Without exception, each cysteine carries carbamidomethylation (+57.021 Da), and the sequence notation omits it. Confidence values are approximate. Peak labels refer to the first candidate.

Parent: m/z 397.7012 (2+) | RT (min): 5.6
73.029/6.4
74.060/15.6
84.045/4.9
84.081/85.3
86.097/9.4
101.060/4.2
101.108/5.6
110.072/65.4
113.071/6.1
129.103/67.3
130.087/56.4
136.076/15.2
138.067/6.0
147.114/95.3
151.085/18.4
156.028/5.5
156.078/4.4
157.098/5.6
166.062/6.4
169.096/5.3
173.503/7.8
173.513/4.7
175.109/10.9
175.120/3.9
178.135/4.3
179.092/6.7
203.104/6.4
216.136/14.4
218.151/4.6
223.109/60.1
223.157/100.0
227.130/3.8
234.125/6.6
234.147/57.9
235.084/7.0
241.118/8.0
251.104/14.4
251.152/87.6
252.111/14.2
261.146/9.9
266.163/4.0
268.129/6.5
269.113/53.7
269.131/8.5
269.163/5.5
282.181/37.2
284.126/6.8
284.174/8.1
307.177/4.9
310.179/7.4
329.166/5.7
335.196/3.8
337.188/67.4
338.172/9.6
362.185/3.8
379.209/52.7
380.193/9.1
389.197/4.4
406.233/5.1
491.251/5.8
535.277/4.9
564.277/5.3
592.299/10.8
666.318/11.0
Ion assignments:
147.114: y1
218.151: y2
491.251: y5
592.299: y6
203.104: b2
129.103: y1-H2O
130.087: y1-NH3
338.172: y7-H2O++
74.060: a1
175.109: a2
84.081: K-NH3 immonium
101.108: K immonium
Rank 1: TTTSDAAK - high
Mods: none; Bond coverage: 4 of 7; From protein: Flavoprotein-like protein YCP4 (YCP4, P25349); Position in protein: 214-221; Taxon: Saccharomyces cerevisiae

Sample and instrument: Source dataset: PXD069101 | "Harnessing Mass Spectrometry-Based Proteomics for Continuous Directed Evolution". Source species: Saccharomyces cerevisiae. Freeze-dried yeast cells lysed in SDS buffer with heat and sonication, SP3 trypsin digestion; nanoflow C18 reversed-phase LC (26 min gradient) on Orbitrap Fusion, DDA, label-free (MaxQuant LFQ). Conditions of this sample: method: nano C18 LC, Orbitrap Fusion DDA, label-free. Protease for the digest: trypsin. Peptide fragmentation: HCD.